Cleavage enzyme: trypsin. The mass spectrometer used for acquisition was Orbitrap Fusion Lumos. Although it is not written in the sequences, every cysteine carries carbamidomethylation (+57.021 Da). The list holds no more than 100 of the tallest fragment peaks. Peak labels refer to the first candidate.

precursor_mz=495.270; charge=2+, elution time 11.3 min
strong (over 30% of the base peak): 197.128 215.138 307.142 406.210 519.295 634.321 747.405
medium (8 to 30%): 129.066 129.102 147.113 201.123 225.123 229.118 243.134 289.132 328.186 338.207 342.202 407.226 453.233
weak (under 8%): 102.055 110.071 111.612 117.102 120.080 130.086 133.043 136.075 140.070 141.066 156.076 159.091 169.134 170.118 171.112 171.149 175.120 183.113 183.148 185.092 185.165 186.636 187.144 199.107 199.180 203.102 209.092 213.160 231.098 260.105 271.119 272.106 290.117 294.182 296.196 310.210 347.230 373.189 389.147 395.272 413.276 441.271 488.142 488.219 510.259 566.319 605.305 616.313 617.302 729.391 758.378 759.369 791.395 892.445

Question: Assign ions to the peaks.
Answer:
ion	m/z
y2+	307.142
a2+	215.138
y5+	634.321
y6+	747.405
y4+	519.295
y3+	406.210
internal-LD	229.118
b4-H2O+	453.233
internal-ILD	342.202
y1+	147.113
b2+	243.134
internal-LD-CO	201.123
b2-H2O+	225.123
internal-DLV	328.186
y1-H2O+	129.102
y2-H2O+	289.132
b3-H2O+	338.207
y2-NH3+	290.117
internal-VC	260.105
y1-NH3+	130.086
a1+	102.055
internal-LVC	373.189
imm(C(cam))	133.043
internal-LDLV	441.271
internal-DLVC	488.219
y5-H2O+	616.313
internal-LV	213.160
b5-H2O+	566.319
y6-H2O+	729.391
internal-LV-CO	185.165

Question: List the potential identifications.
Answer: EILDLVCK - almost certain

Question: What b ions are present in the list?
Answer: b2.